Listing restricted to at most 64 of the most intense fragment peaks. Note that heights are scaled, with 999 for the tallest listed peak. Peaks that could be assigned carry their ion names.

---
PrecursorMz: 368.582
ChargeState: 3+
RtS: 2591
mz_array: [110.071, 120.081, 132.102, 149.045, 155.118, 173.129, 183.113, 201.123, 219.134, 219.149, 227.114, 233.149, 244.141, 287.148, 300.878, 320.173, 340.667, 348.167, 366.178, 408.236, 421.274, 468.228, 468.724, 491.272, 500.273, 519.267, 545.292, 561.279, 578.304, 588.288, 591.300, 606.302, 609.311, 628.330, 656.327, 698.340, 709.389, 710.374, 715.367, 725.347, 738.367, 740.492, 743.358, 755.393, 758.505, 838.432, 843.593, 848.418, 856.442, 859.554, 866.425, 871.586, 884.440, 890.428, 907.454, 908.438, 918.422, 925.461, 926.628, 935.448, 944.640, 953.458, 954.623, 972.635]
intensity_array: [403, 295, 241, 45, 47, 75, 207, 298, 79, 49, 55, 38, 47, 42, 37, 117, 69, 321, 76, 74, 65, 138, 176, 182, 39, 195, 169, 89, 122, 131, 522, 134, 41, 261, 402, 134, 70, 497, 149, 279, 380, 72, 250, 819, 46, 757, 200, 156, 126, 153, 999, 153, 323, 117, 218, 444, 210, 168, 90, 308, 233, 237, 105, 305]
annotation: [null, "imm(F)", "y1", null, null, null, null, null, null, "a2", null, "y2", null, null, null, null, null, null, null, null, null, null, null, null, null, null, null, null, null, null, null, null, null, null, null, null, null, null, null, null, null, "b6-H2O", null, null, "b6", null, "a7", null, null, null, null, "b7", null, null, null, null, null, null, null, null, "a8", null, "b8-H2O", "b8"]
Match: FVRKKVITI - highly likely
Modified residues: none | Chemical formula: C53H94N14O11 | Theoretical neutral mass: 1102.7226 Da | Cleavages seen: 3 of 8 | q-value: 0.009 | Protein's organism: Homo sapiens | Measured neutral mass: 1102.724 Da

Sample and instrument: The biological source of the sample is Homo sapiens. Sample conditions: material: primary tumor tissue (colon); clinical group: colorectal signet ring cell carcinoma; extract: HLA class I peptides (W6/32 immunoprecipitation). Peptides analyzed as is, no protease digest. MS/MS acquired on Orbitrap Ascend.